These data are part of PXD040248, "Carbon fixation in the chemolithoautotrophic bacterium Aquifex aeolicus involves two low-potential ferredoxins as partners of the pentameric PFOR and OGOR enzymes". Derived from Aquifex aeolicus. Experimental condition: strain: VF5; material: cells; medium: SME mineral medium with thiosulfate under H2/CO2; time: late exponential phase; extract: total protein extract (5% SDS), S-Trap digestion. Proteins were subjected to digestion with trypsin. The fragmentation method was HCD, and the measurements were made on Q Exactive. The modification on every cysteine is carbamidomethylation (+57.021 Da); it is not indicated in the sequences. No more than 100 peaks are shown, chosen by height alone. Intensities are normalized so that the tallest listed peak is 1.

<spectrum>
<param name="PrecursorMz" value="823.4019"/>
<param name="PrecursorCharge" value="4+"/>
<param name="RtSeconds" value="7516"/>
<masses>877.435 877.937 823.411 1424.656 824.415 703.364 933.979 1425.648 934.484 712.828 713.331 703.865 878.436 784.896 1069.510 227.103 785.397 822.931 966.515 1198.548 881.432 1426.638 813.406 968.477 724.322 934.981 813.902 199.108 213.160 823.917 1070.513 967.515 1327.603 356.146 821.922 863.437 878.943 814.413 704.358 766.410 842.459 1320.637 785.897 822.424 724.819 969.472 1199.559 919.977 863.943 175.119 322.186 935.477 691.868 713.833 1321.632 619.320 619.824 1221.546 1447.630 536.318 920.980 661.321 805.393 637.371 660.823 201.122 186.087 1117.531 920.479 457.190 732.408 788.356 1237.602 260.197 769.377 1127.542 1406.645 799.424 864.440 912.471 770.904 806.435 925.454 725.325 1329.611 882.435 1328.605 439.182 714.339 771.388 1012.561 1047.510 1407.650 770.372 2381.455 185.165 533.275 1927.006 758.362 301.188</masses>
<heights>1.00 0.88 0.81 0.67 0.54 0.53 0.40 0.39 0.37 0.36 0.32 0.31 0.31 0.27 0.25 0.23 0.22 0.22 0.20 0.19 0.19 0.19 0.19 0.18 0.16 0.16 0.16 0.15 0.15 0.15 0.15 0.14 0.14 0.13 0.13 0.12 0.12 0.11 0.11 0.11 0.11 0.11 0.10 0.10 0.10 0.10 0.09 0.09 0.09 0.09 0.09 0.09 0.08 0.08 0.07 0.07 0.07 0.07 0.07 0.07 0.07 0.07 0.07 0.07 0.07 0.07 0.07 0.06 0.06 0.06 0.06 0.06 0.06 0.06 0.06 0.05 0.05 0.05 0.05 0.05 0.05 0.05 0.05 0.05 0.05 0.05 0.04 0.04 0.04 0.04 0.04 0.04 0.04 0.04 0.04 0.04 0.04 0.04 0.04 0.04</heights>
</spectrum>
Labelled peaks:
175.119 y1
186.087 internal GQ
199.108 internal TP
201.122 internal VT
227.103 internal PE
322.186 y2
356.146 internal PEE
457.190 internal PEET
536.318 y4
619.320 b11 2+
619.824 b11 2+ M+1
637.371 y5
703.364 b13 2+
703.865 b13 2+ M+1
712.828 y12 2+
713.331 y12 2+ M+1
713.833 y12 2+ M+2
714.339 y12 2+ M+3
732.408 b6
766.410 y6
769.377 y13 2+
784.896 b14 2+
785.397 b14 2+ M+1
785.897 b14 2+ M+2
813.406 b15 2+
813.902 b15 2+ M+1
863.437 y7-H2O
864.440 y7-H2O M+1
877.435 b16 2+
877.937 b16 2+ M+1
878.436 b16 2+ M+2
878.943 b16 2+ M+3
881.432 y7
882.435 y7 M+1
925.454 b17-NH3 2+
933.979 b17 2+
934.484 b17 2+ M+1
934.981 b17 2+ M+2
935.477 b17 2+ M+3
966.515 b8
967.515 b8 M+1
968.477 y8
969.472 y8 M+1
1069.510 y9
1070.513 y9 M+1
1198.548 y10
1199.559 y10 M+1
1327.603 y11
1328.605 y11 M+1
1329.611 y11 M+2
1406.645 y12-H2O
1407.650 y12-H2O M+1
1424.656 y12
1425.648 y12 M+1
Best hit: IRDFVTPHPSSPAYGQLPEETSDETTIFR
Probability correct: 0.99
Not ruled out: n/a
Modifications: none
Molecular formula: C146H220N38O49
Calculated monoisotopic mass: 3289.5891 Da
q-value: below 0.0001
Species: Aquifex aeolicus
Neutral mass: 3289.578 Da
Order taken from the database: I1-T6, P7-H8, P9-S11, P12-A13, T26-I27